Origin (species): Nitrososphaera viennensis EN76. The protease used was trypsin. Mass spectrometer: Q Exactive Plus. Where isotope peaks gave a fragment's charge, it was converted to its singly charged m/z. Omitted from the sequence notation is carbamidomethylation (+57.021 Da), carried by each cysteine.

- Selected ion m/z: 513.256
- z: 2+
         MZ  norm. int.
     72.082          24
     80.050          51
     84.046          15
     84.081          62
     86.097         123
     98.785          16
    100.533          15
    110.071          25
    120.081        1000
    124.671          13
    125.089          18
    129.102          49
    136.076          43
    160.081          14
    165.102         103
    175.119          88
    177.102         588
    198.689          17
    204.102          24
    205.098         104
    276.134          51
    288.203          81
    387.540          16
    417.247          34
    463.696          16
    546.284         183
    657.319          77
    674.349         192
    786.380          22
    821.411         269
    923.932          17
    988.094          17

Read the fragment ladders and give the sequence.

Neutral mass 1024.497 Da (precursor m/z 513.256, 2+).

We read the y series from the C-terminus, starting from water plus a proton (19.018):
y1 175.119: +156.101 = R
y2 288.203: +113.084 = L/I
y3 417.247: +129.044 = E
y4 546.284: +129.037 = E
y5 674.349: +128.065 = Q
y6 821.411: +147.062 = F
Taking the last y ion from MH+ leaves 204.09 = a gap that fits F + G (order open)

Combined: <204.09>FQEELR. These steps give only the mass of each gap. L = Leu or Ile.

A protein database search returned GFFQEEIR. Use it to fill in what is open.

204.09 Da is GF, whose residues add up to 204.090.
Total: 1024.498 Da calculated, 1024.497 Da from the precursor.

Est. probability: 99%
Explained peaks:
- Imm-E-H2O, 84.046
- Imm-L/I, 86.097
- Imm-F, 120.081
- y1, 175.119
- a2, 177.102
- b2, 205.098
- internal-FQ, 276.134
- y2, 288.203
- y3, 417.247
- y4, 546.284
- y5-NH3, 657.319
- y5, 674.349
- y6, 821.411